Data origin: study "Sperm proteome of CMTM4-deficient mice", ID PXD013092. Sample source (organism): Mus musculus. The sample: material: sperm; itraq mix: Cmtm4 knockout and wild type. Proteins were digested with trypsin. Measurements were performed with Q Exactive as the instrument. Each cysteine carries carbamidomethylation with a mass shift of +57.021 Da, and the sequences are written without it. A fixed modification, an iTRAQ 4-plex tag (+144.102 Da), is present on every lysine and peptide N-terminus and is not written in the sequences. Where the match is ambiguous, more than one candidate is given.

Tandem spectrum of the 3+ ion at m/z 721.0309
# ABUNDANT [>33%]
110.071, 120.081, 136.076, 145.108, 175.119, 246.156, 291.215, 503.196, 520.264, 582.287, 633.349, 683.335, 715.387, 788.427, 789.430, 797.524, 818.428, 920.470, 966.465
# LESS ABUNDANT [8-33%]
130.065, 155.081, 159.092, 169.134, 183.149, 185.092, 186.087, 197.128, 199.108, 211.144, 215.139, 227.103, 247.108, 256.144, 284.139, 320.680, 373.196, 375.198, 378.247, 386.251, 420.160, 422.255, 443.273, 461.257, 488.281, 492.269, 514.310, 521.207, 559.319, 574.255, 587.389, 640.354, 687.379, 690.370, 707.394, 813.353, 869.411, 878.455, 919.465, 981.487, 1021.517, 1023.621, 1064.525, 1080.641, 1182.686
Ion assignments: 291.22 is y1 +K | 422.26 is y2 +M | 582.29 is y3 +C | 683.34 is y4 +T | 869.41 is y5 +W | 966.47 is y6 +P | 373.20 is b2 +NN | 520.26 is b3 +F | 633.35 is b4 +I | 690.37 is b5 +G | 818.43 is b6 +Q | 981.49 is b7 +Y | 1064.53 is b8-H2O | 492.27 is a3 | 120.08 is Imm-F | 136.08 is Imm-Y | 159.09 is Imm-W | 145.11 is cleaved tag
Best hit: NNFIGQYTLPWTCMK (confidence 99%)
PTMs: only the fixed ones | Calculated monoisotopic mass: 2160.0740 Da | Matched intensity: 42% | Bond coverage: 12 of 14 | From protein: 1-phosphatidylinositol 4,5-bisphosphate phosphodiesterase delta-4 (Plcd4, Q8K3R3) | Residues: 757-771 | Precursor neutral mass: 2160.071 Da | Order not shown by the fragments: N1-N2, T8-L9